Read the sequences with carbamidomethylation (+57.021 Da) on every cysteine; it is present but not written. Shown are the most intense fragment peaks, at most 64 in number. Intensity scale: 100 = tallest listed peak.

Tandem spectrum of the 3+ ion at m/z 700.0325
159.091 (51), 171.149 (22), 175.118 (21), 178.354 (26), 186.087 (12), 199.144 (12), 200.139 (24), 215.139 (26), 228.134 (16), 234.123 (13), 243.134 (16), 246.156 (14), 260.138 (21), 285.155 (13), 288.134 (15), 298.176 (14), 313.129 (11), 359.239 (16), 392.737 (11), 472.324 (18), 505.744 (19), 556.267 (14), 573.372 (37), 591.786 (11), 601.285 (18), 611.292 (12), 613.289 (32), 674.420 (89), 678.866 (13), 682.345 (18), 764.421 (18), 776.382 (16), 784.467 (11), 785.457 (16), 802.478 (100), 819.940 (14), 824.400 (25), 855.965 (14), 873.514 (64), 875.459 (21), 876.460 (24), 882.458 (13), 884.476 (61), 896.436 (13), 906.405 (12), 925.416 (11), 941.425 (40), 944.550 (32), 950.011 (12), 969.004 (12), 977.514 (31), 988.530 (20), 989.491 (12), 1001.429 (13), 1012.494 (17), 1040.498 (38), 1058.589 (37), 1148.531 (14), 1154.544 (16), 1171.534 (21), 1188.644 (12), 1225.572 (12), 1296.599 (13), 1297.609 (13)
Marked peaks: 159.091 W immonium | 175.118 y1 | 186.087 int NA | 215.139 int TL | 246.156 y2 | 285.155 int VNA | 313.129 b2-H2O | 359.239 y3 | 392.737 y7-H2O++ | 472.324 y4 | 573.372 y5 | 601.285 b5 | 613.289 b11++ | 674.420 y6 | 784.467 y7-H2O | 785.457 y7-NH3 | 802.478 y7 | 855.965 y16++ | 873.514 y8 | 884.476 y17++ | 941.425 b8 | 944.550 y9 | 969.004 y18-NH3++ | 977.514 y18++ | 1012.494 a9 | 1040.498 b9 | 1058.589 y10 | 1154.544 b10 | 1225.572 b11 | 1296.599 b12 | 1297.609 b12 M+1
Best candidate: (carb)-TWGGRPENVNAAQTTLLAR - 85%
Chemical formula: C89H144N30O29 | Precursor mass error: +2.0 ppm | Intensity explained: 63% | Bonds covered: 15 of 18 | Order not shown by the fragments: G4-R5, P6-N8

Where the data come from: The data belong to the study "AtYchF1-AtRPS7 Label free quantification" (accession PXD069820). The biological source of the sample is Arabidopsis thaliana. Experimental condition: material: whole seedlings; time: 11 days old. Proteins were proteolysed with trypsin. Spectra from Orbitrap Fusion Lumos, fragmentation method HCD.